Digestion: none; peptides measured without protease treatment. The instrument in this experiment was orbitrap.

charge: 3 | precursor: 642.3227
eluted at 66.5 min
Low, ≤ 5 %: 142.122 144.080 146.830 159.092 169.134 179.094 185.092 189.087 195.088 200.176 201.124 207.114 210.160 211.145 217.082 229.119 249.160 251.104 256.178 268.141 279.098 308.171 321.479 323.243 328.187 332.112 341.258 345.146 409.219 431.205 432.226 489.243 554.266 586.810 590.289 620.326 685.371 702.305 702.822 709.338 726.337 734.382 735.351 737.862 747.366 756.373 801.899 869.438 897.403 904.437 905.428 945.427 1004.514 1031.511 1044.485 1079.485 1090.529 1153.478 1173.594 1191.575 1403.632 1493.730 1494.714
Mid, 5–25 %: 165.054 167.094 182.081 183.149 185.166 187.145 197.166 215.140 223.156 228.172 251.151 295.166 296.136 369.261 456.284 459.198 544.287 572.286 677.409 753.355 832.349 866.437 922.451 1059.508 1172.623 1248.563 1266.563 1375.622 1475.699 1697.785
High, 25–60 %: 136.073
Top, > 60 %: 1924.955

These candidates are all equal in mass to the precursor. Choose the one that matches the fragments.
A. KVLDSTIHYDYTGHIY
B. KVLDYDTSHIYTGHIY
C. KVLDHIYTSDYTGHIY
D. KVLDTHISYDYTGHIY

Answer: B
How many b and y ions does each candidate match? 14 for A, 20 for B, 14 for C and 14 for D.

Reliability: confident, 99%
Assignments:
182.081 y1
295.166 y2
432.226 y3
489.243 y4
590.289 y5
753.355 y6
866.437 y7
1090.529 y9
1191.575 y10
735.351 y12^2
1697.785 y14
228.172 b2
341.258 b3
456.284 b4
734.382 b6
922.451 b8
1059.508 b9
586.810 b10^2
1493.730 b13
747.366 b13^2
572.286 y5-H2O
726.337 y12-H2O^2
210.160 b2-H2O
211.145 b2-NH3
323.243 b3-H2O
904.437 b8-H2O
905.428 b8-NH3
1475.699 b13-H2O
200.176 a2
1031.511 a9
1924.955 p
296.136 internal TGH
308.171 internal GHI
328.187 internal VLD
409.219 internal TGHI
459.198 internal YTGH
136.073 imm(Y)